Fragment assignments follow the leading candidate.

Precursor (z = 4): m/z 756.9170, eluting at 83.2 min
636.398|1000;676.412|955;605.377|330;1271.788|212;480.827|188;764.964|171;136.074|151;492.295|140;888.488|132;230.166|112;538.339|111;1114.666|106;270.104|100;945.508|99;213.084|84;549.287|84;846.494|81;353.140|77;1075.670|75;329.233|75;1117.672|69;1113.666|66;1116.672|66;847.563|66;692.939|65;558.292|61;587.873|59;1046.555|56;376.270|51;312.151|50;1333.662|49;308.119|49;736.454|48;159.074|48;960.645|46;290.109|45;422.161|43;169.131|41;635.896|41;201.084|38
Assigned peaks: 376.270 y(1); 847.563 y(3); 960.645 y(4); 480.827 y(4)^2+; 1075.670 y(5); 538.339 y(5)^2+; 587.873 y(6)^2+; 1271.788 y(7); 636.398 y(7)^2+; 692.939 y(8)^2+; 736.454 y(9)^2+; 764.964 y(10)^2+; 846.494 y(11)^2+; 329.233 b(1); 492.295 b(2); 605.377 b(3); 676.412 b(4); 888.488 b(6); 945.508 b(7); 1046.555 b(8); 1333.662 b(11); 159.074 internal-GT; 201.084 internal-AE; 213.084 internal-PD; 270.104 internal-PDG; 290.109 internal-YGS-H2O; 308.119 internal-YGS; 312.151 internal-PVD; 136.074 immonium Y; 230.166 whole tag
Leading candidate: [+229.1629]-VYLAPDGTSAEYGSIPVDINK[+229.1629]K[+229.1629], 0.99
Modified residues: a TMT 6/10/11-plex tag on the N-terminus, a TMT 6/10/11-plex tag on K21 and a TMT 6/10/11-plex tag on K22
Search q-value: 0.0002
Precursor neutral mass: 3023.639 Da

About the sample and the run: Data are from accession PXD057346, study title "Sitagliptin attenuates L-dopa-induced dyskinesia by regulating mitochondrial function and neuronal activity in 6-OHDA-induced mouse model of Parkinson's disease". organism=Mus musculus. Sample details: run type: fraction series; material: striatum; mixed conditions: vehicle + L-dopa and sitagliptin + L-dopa; fraction: fraction 09. enzyme=trypsin. The mass spectrometer used was Orbitrap Exploris 240, with HCD as the fragmentation method.